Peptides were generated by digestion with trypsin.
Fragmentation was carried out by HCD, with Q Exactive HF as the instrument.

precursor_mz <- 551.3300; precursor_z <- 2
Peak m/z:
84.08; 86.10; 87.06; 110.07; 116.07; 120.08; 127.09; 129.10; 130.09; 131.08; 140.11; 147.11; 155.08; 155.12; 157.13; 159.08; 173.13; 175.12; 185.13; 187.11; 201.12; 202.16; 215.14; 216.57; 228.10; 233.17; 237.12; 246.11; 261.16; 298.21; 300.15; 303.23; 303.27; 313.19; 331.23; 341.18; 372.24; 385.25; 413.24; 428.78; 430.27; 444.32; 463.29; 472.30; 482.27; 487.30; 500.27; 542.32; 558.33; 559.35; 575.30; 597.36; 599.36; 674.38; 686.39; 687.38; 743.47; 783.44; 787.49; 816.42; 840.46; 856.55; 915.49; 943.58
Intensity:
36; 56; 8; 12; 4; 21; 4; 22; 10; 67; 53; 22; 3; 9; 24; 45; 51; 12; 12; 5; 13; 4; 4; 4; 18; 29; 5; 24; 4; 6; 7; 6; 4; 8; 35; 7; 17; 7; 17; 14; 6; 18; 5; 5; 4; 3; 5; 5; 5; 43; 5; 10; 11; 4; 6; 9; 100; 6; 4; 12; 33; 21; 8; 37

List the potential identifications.
SASIK[Propionyl]DIK[Propionyl]K
Estimated probability: 0.90
Alternatives: none close

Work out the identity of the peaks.
84.08 (imm(K-NH3)), 86.10 (imm(L/I)), 129.10 (y1-H2O), 130.09 (y1-NH3), 131.08 (a2), 147.11 (y1), 159.08 (b2), 173.13 (internal SI-CO), 201.12 (internal SI), 228.10 (b3-H2O), 246.11 (b3), 298.21 (internal IK[Propionyl]), 300.15 (internal K[Propionyl]D), 331.23 (y2), 341.18 (b4-H2O), 372.24 (y5++), 385.25 (internal SIK[Propionyl]), 413.24 (internal IK[Propionyl]D), 428.78 (y6++), 444.32 (y3), 463.29 (y7-H2O++), 472.30 (y7++), 500.27 (internal SIK[Propionyl]D), 542.32 (precursor-H2O++), 559.35 (y4), 597.36 (internal K[Propionyl]DIK[Propionyl]), 743.47 (y5), 856.55 (y6), 943.58 (y7)

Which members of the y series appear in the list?
y1, y2, y3, y4, y5, y6 and y7.

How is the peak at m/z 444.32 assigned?
Ion y3 is the peak at m/z 444.32: the last 3 residues (IKK), charge 1+.

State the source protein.
DnaJ homolog subfamily B member 11 (DNAJB11, Q9UBS4), residues 35 to 43.